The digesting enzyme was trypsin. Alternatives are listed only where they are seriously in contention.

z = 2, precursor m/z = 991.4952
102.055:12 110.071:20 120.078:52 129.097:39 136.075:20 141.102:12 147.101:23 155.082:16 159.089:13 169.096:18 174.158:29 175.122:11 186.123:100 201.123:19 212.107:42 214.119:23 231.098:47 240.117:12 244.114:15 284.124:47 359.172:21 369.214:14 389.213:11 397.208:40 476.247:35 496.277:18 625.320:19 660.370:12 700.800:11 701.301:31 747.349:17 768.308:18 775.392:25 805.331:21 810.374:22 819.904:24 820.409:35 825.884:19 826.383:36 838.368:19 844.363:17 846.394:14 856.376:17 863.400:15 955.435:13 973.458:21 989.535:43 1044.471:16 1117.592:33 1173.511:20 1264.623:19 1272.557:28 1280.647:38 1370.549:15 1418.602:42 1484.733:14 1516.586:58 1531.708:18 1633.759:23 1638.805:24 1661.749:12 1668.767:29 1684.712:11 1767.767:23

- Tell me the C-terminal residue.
  It is lysine (K).

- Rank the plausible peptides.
  TELPNFYQTLDAISNQK
Conf.: confident, 99%

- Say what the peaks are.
  - 120.078: immonium F
- 231.098: b2
- 989.535: y9
- 1280.647: y11
- 820.409: y14^2+ 13C
- 476.247: y4
- 1117.592: y10
- 775.392: y7
- 1638.805: y14
- 819.904: y14^2+
- 359.172: internal-PNF
- 136.075: immonium Y
- 102.055: immonium E
- 660.370: y6
- 389.213: y3